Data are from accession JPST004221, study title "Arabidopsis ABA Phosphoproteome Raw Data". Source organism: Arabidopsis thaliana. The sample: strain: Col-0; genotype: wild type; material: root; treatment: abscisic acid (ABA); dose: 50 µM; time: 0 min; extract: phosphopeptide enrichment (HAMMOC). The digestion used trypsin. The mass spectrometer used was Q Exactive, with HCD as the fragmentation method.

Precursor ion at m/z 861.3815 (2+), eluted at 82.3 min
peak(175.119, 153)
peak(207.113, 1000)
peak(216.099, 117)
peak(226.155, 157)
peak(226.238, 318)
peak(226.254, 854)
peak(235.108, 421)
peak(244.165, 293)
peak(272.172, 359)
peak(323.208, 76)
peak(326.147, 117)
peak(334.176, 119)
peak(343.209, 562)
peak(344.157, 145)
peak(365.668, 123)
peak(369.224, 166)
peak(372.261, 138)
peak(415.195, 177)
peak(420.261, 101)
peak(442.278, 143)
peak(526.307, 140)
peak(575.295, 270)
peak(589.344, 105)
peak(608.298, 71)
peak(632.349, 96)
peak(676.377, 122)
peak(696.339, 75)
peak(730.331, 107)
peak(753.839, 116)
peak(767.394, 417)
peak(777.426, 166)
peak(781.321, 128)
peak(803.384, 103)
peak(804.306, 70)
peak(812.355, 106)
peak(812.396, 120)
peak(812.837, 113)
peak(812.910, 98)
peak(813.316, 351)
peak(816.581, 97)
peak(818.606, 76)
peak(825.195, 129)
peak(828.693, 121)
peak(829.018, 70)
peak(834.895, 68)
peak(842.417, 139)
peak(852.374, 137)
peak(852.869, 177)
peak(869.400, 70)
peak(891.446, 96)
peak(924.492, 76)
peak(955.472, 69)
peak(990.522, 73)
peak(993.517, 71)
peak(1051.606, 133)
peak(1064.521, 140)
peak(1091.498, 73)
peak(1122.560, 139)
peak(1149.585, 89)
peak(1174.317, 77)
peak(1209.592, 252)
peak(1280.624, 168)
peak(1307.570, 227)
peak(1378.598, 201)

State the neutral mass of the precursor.
1720.748 Da, the result of (m/z minus 1.00728) times 2.

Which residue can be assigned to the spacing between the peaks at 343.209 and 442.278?
It works out to 99.069, which fits valine (V) (residue mass 99.068).

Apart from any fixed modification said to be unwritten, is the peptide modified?
Yes, list phosphorylation on S7.

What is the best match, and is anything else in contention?
NTQASES[Phospho]FTSFVAPR, 0.99

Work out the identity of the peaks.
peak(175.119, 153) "y(1)"
peak(207.113, 1000) "?"
peak(216.099, 117) "b(2)"
peak(226.155, 157) "?"
peak(226.238, 318) "?"
peak(226.254, 854) "?"
peak(235.108, 421) "?"
peak(244.165, 293) "?"
peak(272.172, 359) "y(2)"
peak(323.208, 76) "?"
peak(326.147, 117) "b(3)-H2O"
peak(334.176, 119) "internal SFV"
peak(343.209, 562) "y(3)"
peak(344.157, 145) "b(3)"
peak(365.668, 123) "?"
peak(369.224, 166) "?"
peak(372.261, 138) "?"
peak(415.195, 177) "b(4)"
peak(420.261, 101) "?"
peak(442.278, 143) "y(4)"
peak(526.307, 140) "?"
peak(575.295, 270) "?"
peak(589.344, 105) "y(5)"
peak(608.298, 71) "?"
peak(632.349, 96) "?"
peak(676.377, 122) "y(6)"
peak(696.339, 75) "?"
peak(730.331, 107) "?"
peak(753.839, 116) "y(13)(2+)"
peak(767.394, 417) "?"
peak(777.426, 166) "y(7)"
peak(781.321, 128) "?"
peak(803.384, 103) "?"
peak(804.306, 70) "?"
peak(812.355, 106) "?"
peak(812.396, 120) "parent-H3PO4(2+)"
peak(812.837, 113) "?"
peak(812.910, 98) "?"
peak(813.316, 351) "?"
peak(816.581, 97) "?"
peak(818.606, 76) "?"
peak(825.195, 129) "?"
peak(828.693, 121) "?"
peak(829.018, 70) "?"
peak(834.895, 68) "?"
peak(842.417, 139) "?"
peak(852.374, 137) "parent-H2O(2+)"
peak(852.869, 177) "parent-NH3(2+)"
peak(869.400, 70) "?"
peak(891.446, 96) "?"
peak(924.492, 76) "y(8)"
peak(955.472, 69) "?"
peak(990.522, 73) "?"
peak(993.517, 71) "y(9)-H3PO4"
peak(1051.606, 133) "?"
peak(1064.521, 140) "?"
peak(1091.498, 73) "y(9)"
peak(1122.560, 139) "y(10)-H3PO4"
peak(1149.585, 89) "?"
peak(1174.317, 77) "?"
peak(1209.592, 252) "y(11)-H3PO4"
peak(1280.624, 168) "y(12)-H3PO4"
peak(1307.570, 227) "y(11)"
peak(1378.598, 201) "y(12)"

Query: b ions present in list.
b2, b3 and b4.

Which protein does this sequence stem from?
Probable LRR receptor-like serine/threonine-protein kinase At1g56140 (At1g56140, C0LGH3), residues 997 to 1011; the same sequence is also encoded elsewhere (other genes: 2).